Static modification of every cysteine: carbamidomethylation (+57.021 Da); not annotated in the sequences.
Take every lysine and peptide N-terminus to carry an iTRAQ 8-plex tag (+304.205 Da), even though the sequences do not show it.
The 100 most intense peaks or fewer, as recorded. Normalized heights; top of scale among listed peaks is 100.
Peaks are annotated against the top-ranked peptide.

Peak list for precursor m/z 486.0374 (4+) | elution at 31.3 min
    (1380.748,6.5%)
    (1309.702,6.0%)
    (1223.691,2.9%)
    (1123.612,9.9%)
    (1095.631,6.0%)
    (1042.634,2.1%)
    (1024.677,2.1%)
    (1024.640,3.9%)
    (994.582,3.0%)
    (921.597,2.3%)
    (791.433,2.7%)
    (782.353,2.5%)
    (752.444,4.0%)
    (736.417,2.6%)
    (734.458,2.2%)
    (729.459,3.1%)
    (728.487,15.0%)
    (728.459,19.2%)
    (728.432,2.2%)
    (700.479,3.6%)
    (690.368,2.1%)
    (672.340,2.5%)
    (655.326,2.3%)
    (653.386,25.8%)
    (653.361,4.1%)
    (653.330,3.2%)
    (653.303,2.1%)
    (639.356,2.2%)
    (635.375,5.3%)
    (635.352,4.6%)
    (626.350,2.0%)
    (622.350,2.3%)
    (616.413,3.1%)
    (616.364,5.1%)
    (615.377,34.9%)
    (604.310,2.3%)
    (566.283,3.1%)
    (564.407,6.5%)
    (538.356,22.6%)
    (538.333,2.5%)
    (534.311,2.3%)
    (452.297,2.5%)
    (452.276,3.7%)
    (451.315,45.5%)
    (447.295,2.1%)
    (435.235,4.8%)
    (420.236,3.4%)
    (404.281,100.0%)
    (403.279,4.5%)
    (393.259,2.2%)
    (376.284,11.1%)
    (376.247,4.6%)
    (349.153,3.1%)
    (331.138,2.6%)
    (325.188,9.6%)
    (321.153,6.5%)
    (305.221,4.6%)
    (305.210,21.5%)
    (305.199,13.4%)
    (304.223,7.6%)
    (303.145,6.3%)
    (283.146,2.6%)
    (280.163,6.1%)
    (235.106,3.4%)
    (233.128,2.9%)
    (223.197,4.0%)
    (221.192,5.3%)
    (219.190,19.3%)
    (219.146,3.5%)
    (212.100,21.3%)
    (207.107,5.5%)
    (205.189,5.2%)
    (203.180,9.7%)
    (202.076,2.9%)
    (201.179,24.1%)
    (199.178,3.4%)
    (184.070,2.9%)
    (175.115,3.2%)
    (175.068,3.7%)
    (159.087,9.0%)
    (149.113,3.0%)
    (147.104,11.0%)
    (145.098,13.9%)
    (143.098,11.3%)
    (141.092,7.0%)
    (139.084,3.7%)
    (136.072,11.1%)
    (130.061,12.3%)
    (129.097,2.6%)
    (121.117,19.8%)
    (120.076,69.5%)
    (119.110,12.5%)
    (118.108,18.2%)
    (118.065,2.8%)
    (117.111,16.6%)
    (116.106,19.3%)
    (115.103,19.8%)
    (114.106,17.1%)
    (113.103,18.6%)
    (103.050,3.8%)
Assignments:
451.315,y1
538.356,y2
653.386,y3
752.444,y4
404.281,b1
615.377,b3
728.459,b4
1042.634,b8
635.375,y3-H2O
376.284,a1
325.188,internal PNL
349.153,internal GGSF
113.103,reporter
114.106,reporter
115.103,reporter
116.106,reporter
117.111,reporter
118.108,reporter
119.110,reporter
121.117,reporter
729.459,b4 isotope
Best hit: VPNLIGGSFVDSK
Certainty: almost certain, 99%
Alternatives: nothing close
Mods: only the fixed ones; Molecular formula: C74[13C]14H145N21[15N]2O25; Theoretical neutral mass: 1940.1192 Da; Precursor error: +0.6 ppm; Share of listed intensity explained: 46%; Bonds covered: 8 of 12; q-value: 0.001; Order not fixed by the main ion series: P2-N3, I5-S8

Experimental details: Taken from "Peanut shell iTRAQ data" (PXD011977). This sample is of Arachis hypogaea origin. Sample details: run type: fraction series; material: shell; extract: high-pH reversed-phase peptide fraction; itraq channels: mixed treatment conditions. Cleaved with trypsin. Measured on TripleTOF 5600.